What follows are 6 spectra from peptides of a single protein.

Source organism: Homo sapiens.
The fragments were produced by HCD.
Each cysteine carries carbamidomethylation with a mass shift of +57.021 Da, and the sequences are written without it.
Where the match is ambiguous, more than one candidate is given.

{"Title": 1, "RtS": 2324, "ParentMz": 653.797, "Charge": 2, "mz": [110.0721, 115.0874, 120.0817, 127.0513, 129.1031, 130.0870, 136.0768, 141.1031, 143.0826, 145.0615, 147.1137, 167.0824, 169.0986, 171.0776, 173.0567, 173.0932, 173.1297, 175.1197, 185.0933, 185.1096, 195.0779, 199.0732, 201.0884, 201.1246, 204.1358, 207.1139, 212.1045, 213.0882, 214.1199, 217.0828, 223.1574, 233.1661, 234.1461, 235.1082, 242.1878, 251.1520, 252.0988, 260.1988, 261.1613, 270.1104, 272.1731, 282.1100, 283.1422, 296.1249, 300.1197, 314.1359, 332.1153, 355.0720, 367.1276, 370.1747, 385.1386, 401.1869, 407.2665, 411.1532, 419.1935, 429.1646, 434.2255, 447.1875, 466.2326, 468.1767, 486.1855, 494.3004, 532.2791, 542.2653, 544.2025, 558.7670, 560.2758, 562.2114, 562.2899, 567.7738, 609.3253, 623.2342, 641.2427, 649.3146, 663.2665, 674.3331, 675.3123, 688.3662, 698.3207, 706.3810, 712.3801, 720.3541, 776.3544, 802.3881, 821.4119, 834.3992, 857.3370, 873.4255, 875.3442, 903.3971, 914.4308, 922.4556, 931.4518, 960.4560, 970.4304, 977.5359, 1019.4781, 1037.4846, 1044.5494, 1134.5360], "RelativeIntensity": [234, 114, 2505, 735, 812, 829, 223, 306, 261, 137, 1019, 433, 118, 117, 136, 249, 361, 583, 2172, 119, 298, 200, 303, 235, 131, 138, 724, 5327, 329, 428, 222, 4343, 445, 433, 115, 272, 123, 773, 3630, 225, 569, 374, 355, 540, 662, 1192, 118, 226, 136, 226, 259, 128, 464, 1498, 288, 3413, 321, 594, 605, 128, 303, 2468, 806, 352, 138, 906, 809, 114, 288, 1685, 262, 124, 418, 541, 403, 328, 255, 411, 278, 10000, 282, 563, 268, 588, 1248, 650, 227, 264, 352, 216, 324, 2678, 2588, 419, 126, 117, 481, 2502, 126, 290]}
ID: GDPDTDPDSFLK 99%
Assignments: [(147.1137, "y_1 +K"), (260.1988, "y_2 +L"), (407.2665, "y_3 +F"), (494.3004, "y_4 +S"), (609.3253, "y_5 +D"), (706.3810, "y_6 +P"), (821.4119, "y_7 +D"), (922.4556, "y_8 +T"), (1037.4846, "y_9 +D"), (1134.5360, "y_10 +P"), (567.7738, "y_10(2+)"), (173.0567, "b_2 +GD"), (270.1104, "b_3 +P"), (385.1386, "b_4 +D"), (486.1855, "b_5 +T"), (129.1031, "y_1-H2O"), (130.0870, "y_1-NH3"), (242.1878, "y_2-H2O"), (688.3662, "y_6-H2O"), (1019.4781, "y_9-H2O"), (558.7670, "y_10-H2O(2+)"), (252.0988, "b_3-H2O"), (367.1276, "b_4-H2O"), (468.1767, "b_5-H2O"), (145.0615, "a_2"), (282.1100, "internal PDS-H2O"), (296.1249, "internal PDT-H2O"), (300.1197, "internal PDS"), (314.1359, "internal PDT"), (429.1646, "internal DPDT"), (447.1875, "internal PDSF"), (560.2758, "internal PDSFL"), (641.2427, "internal PDTDPD"), (120.0817, "immonium F")]

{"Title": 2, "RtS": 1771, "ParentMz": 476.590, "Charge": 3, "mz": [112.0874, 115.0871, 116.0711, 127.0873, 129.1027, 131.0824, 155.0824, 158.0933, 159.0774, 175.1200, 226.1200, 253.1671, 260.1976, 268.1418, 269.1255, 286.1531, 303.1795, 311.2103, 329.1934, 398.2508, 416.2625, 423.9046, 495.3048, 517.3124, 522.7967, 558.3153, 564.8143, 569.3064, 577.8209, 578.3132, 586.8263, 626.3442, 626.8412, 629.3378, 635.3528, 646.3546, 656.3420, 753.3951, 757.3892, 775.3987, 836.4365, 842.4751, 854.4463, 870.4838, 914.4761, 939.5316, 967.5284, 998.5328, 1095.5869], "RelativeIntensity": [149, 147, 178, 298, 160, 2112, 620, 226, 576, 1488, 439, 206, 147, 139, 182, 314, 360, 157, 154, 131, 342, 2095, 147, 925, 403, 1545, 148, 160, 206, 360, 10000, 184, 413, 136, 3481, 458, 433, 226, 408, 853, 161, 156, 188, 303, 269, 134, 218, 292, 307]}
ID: SAPGALREETLQR 90%
Assignments: [(175.1200, "y_1 +R"), (303.1795, "y_2 +Q"), (416.2625, "y_3 +L"), (517.3124, "y_4 +T"), (646.3546, "y_5 +E"), (775.3987, "y_6 +E"), (522.7967, "y_8(2+) +LR"), (558.3153, "y_9(2+) +A"), (586.8263, "y_10(2+) +G"), (635.3528, "y_11(2+) +P"), (423.9046, "y_11(3+)"), (159.0774, "b_2 +SA"), (158.0933, "y_1-NH3"), (286.1531, "y_2-NH3"), (398.2508, "y_3-H2O"), (757.3892, "y_6-H2O"), (914.4761, "y_7-NH3"), (577.8209, "y_10-H2O(2+)"), (578.3132, "y_10-NH3(2+)"), (626.3442, "y_11-H2O(2+)"), (626.8412, "y_11-NH3(2+)"), (131.0824, "a_2"), (127.0873, "internal PG-CO"), (155.0824, "internal PG"), (226.1200, "internal APG"), (495.3048, "internal PGALR"), (112.0874, "immonium R-NH3")]

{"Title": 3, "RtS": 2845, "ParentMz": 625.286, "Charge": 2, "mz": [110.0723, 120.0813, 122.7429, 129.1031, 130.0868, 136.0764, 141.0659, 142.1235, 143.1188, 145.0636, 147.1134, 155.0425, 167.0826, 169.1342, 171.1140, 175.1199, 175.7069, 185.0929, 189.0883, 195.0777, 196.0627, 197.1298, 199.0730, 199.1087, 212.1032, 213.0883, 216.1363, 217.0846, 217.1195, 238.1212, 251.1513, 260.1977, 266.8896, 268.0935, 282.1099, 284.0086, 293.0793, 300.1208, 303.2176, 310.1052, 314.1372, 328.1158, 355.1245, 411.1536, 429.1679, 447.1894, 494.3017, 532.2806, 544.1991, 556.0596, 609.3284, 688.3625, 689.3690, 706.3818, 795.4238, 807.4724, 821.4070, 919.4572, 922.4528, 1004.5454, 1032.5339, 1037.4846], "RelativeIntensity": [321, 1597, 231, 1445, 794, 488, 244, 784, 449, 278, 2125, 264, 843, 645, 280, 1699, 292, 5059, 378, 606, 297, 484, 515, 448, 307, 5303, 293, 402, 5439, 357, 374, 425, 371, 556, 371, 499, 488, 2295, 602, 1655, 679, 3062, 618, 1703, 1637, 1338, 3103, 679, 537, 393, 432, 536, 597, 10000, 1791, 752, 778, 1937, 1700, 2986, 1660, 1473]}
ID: DPDTDPDSFLK 99%
Assignments: [(147.1134, "y_1 +K"), (260.1977, "y_2 +L"), (494.3017, "y_4 +SF"), (609.3284, "y_5 +D"), (706.3818, "y_6 +P"), (821.4070, "y_7 +D"), (922.4528, "y_8 +T"), (1037.4846, "y_9 +D"), (213.0883, "b_2 +DP"), (328.1158, "b_3 +D"), (429.1679, "b_4 +T"), (544.1991, "b_5 +D"), (129.1031, "y_1-H2O"), (130.0868, "y_1-NH3"), (688.3625, "y_6-H2O"), (195.0777, "b_2-H2O"), (310.1052, "b_3-H2O"), (411.1536, "b_4-H2O"), (185.0929, "a_2"), (300.1208, "a_3"), (189.0883, "internal DT-CO"), (199.0730, "internal DT-H2O"), (217.0846, "internal DT"), (314.1372, "internal PDT"), (447.1894, "internal PDSF"), (120.0813, "immonium F")]

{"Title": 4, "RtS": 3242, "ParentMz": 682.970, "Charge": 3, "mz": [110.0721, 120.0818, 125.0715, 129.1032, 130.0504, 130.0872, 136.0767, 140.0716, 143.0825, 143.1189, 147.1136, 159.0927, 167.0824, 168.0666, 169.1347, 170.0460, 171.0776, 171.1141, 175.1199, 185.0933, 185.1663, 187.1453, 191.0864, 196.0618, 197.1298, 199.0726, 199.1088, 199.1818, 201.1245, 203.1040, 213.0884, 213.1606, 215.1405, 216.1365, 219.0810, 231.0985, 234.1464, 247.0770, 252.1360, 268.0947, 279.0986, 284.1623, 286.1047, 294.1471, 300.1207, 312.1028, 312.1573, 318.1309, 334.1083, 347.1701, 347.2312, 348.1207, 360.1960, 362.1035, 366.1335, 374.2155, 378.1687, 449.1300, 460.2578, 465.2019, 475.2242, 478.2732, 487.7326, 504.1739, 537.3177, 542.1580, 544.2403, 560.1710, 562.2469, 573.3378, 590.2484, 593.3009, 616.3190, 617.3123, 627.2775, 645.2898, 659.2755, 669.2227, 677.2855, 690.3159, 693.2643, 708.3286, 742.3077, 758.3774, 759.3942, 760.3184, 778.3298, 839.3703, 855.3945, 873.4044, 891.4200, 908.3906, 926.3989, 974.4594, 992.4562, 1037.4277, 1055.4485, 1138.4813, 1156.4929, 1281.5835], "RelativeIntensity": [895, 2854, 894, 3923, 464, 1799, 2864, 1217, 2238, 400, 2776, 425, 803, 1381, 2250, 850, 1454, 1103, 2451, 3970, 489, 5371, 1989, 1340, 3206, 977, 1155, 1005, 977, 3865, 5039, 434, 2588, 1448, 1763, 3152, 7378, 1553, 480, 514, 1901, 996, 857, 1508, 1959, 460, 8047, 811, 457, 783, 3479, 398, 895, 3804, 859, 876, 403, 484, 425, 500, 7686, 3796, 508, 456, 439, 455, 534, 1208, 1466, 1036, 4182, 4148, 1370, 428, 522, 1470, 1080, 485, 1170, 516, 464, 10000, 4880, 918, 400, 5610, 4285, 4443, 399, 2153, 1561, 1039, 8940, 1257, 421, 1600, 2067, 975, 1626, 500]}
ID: DPVYDSTITESMDDMLSK 98%
Assignments: [(147.1136, "y_1 +K"), (234.1464, "y_2 +S"), (347.2312, "y_3 +L"), (478.2732, "y_4 +M"), (593.3009, "y_5 +D"), (708.3286, "y_6 +D"), (839.3703, "y_7 +M"), (926.3989, "y_8 +S"), (1055.4485, "y_9 +E"), (1156.4929, "y_10 +T"), (213.0884, "b_2 +DP"), (312.1573, "b_3 +V"), (475.2242, "b_4 +Y"), (590.2484, "b_5 +D"), (677.2855, "b_6 +S"), (778.3298, "b_7 +T"), (891.4200, "b_8 +I"), (992.4562, "b_9 +T"), (129.1032, "y_1-H2O"), (130.0872, "y_1-NH3"), (216.1365, "y_2-H2O"), (460.2578, "y_4-H2O"), (690.3159, "y_6-H2O"), (908.3906, "y_8-H2O"), (1037.4277, "y_9-H2O"), (1138.4813, "y_10-H2O"), (294.1471, "b_3-H2O"), (659.2755, "b_6-H2O"), (760.3184, "b_7-H2O"), (873.4044, "b_8-H2O"), (974.4594, "b_9-H2O"), (185.0933, "a_2"), (284.1623, "a_3"), (169.1347, "internal PV-CO"), (187.1453, "internal TI-CO"), (191.0864, "internal SM-CO"), (197.1298, "internal PV"), (201.1245, "internal LS"), (203.1040, "internal TE-CO"), (215.1405, "internal TI"), (219.0810, "internal SM"), (231.0985, "internal TE"), (247.0770, "internal MD"), (279.0986, "internal YD"), (300.1207, "internal TES-H2O"), (318.1309, "internal TES"), (334.1083, "internal SMD"), (348.1207, "internal YDS-H2O"), (360.1960, "internal PVY"), (362.1035, "internal MDD"), (366.1335, "internal YDS"), (378.1687, "internal VYD"), (465.2019, "internal VYDS"), (136.0767, "immonium Y")]

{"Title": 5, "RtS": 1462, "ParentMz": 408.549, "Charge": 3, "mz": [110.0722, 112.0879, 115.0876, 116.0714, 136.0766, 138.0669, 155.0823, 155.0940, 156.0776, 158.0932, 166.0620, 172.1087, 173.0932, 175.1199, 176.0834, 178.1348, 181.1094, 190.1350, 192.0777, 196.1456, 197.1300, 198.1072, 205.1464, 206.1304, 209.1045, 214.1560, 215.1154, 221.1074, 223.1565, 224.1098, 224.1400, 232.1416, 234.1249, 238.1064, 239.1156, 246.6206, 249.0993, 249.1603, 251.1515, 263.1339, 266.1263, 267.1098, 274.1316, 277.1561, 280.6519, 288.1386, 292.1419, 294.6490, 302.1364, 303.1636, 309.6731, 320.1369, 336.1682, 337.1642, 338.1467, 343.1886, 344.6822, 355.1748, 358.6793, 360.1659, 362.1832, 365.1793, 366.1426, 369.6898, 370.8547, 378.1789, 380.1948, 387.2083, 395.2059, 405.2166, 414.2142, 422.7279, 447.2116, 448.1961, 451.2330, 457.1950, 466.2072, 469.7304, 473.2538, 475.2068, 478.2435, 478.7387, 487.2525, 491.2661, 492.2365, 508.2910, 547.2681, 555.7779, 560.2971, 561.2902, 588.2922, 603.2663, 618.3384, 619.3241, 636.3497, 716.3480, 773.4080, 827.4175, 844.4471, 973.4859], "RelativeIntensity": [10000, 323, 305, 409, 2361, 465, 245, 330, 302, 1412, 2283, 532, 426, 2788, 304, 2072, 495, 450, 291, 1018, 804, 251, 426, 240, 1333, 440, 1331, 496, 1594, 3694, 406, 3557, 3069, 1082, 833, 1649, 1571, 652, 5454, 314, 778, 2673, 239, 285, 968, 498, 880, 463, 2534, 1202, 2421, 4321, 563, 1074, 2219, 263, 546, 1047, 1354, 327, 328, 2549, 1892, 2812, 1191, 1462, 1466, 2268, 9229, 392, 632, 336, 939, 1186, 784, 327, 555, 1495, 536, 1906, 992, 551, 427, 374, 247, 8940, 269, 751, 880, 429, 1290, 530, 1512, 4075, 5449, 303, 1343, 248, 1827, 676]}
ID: LHEAHQLYGR 99%
Assignments: [(175.1199, "y_1 +R"), (232.1416, "y_2 +G"), (395.2059, "y_3 +Y"), (198.1072, "y_3(2+)"), (508.2910, "y_4 +L"), (636.3497, "y_5 +Q"), (773.4080, "y_6 +H"), (387.2083, "y_6(2+)"), (844.4471, "y_7 +A"), (422.7279, "y_7(2+)"), (973.4859, "y_8 +E"), (487.2525, "y_8(2+)"), (555.7779, "y_9(2+) +H"), (370.8547, "y_9(3+)"), (251.1515, "b_2 +LH"), (380.1948, "b_3 +E"), (451.2330, "b_4 +A"), (588.2922, "b_5 +H"), (294.6490, "b_5(2+)"), (716.3480, "b_6 +Q"), (358.6793, "b_6(2+)"), (158.0932, "y_1-NH3"), (215.1154, "y_2-NH3"), (378.1789, "y_3-NH3"), (491.2661, "y_4-NH3"), (619.3241, "y_5-NH3"), (827.4175, "y_7-NH3"), (414.2142, "y_7-NH3(2+)"), (478.2435, "y_8-H2O(2+)"), (478.7387, "y_8-NH3(2+)"), (547.2681, "y_9-NH3(2+)"), (362.1832, "b_3-H2O"), (223.1565, "a_2"), (560.2971, "a_5"), (181.1094, "internal AH-CO"), (209.1045, "internal AH"), (239.1156, "internal HE-CO"), (249.0993, "internal HE-H2O"), (249.1603, "internal LY-CO"), (266.1263, "internal HQ"), (267.1098, "internal HE"), (277.1561, "internal LY"), (320.1369, "internal HEA-H2O"), (337.1642, "internal AHQ"), (338.1467, "internal HEA"), (405.2166, "internal QLY"), (466.2072, "internal EAHQ"), (475.2068, "internal HEAH"), (110.0722, "immonium H"), (112.0879, "immonium R-NH3"), (136.0766, "immonium Y")]

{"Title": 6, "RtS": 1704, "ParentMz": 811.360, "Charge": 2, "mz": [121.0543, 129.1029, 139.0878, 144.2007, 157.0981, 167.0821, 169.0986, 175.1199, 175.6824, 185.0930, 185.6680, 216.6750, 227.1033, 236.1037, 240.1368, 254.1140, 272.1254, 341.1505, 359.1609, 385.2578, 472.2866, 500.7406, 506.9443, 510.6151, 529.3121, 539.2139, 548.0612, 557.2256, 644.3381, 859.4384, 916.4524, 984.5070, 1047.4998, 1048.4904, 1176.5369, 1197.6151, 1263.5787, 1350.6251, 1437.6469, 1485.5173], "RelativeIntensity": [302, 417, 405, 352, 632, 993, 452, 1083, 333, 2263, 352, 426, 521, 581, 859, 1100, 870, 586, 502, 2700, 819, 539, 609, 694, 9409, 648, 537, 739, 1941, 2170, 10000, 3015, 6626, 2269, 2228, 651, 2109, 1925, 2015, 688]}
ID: PSSSSEMGSQDGSPLR 99%
Assignments: [(175.1199, "y_1 +R"), (385.2578, "y_3 +PL"), (472.2866, "y_4 +S"), (529.3121, "y_5 +G"), (644.3381, "y_6 +D"), (859.4384, "y_8 +SQ"), (916.4524, "y_9 +G"), (1047.4998, "y_10 +M"), (1176.5369, "y_11 +E"), (1263.5787, "y_12 +S"), (1437.6469, "y_14 +SS"), (185.0930, "b_2 +PS"), (272.1254, "b_3 +S"), (359.1609, "b_4 +S"), (167.0821, "b_2-H2O"), (254.1140, "b_3-H2O"), (341.1505, "b_4-H2O"), (557.2256, "b_6-H2O"), (157.0981, "a_2")]

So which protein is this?
Glutathione hydrolase 7 (GGT7, Q9UJ14).

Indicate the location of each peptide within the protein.
GDPDTDPDSFLK (52-63), DPDTDPDSFLK (53-63), PSSSSEMGSQDGSPLR (71-86), SAPGALREETLQR (208-220), LHEAHQLYGR (239-248), DPVYDSTITESMDDMLSK (424-441).

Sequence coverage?
Of 662 residues, they cover 69 (10%).